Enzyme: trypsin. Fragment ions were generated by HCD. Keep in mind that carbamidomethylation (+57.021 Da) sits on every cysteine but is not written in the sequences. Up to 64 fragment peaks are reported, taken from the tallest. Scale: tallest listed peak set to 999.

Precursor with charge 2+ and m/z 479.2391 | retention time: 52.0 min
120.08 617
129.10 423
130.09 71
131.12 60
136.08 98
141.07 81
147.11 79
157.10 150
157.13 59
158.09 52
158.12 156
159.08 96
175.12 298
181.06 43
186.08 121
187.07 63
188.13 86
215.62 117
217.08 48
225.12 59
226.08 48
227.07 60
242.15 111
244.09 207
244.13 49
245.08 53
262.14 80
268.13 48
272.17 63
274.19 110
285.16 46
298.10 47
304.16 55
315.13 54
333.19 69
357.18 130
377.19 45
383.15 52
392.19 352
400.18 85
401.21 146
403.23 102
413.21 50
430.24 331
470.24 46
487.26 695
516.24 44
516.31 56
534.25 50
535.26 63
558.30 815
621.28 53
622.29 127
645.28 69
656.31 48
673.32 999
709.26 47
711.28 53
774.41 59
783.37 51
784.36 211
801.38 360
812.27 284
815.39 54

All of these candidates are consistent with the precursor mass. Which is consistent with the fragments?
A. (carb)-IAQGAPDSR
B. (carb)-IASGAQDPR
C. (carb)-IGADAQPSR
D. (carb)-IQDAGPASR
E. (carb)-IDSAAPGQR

D

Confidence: firm
Peak assignments: [(175.12, "y1+"), (333.19, "y3+"), (430.24, "y4+"), (215.62, "y4++"), (487.26, "y5+"), (244.13, "y5++"), (558.30, "y6+"), (673.32, "y7+"), (801.38, "y8+"), (157.10, "b1+"), (285.16, "b2+"), (400.18, "b3+"), (158.09, "y1-NH3+"), (413.21, "y4-NH3+"), (784.36, "y8-NH3+"), (392.19, "y8-H2O++"), (268.13, "b2-NH3+"), (383.15, "b3-NH3+"), (129.10, "a1+"), (470.24, "p-H2O++"), (141.07, "int AS-H2O"), (159.08, "int AS"), (187.07, "int DA"), (244.09, "int QD"), (315.13, "int QDA")]